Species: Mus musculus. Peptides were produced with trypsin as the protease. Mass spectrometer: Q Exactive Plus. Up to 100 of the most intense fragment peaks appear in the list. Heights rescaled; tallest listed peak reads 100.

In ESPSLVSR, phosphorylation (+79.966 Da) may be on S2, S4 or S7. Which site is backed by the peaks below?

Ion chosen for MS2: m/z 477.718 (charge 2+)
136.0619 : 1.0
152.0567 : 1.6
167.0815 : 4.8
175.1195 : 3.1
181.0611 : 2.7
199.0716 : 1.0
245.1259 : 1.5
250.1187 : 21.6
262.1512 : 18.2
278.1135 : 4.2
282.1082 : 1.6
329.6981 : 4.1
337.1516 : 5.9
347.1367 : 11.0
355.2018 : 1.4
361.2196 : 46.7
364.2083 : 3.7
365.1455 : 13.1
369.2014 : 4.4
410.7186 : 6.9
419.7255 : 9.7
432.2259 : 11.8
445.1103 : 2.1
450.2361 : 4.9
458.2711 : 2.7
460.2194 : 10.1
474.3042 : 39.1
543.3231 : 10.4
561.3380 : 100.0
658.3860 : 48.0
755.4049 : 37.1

ion(s): y6++ at 329.6981, y5 at 561.3380 and y6 at 658.3860 | fits: S2 | does not fit: S4. The site that agrees with y3 at 361.2196, y5 at 561.3380 and y6 at 658.3860 is S2 and not S7. Site: S2. Peptide: ES[+79.9663]PSLVSR.

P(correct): 0.99
Fragment matches:
| m/z | ion |
|---|---|
| 175.12 | y1 |
| 199.07 | b2-H3PO4 |
| 245.13 | y2-NH3 |
| 262.15 | y2 |
| 329.70 | y6++ |
| 361.22 | y3 |
| 364.21 | y7-H3PO4++ |
| 474.30 | y4 |
| 543.32 | y5-H2O |
| 561.34 | y5 |
| 658.39 | y6 |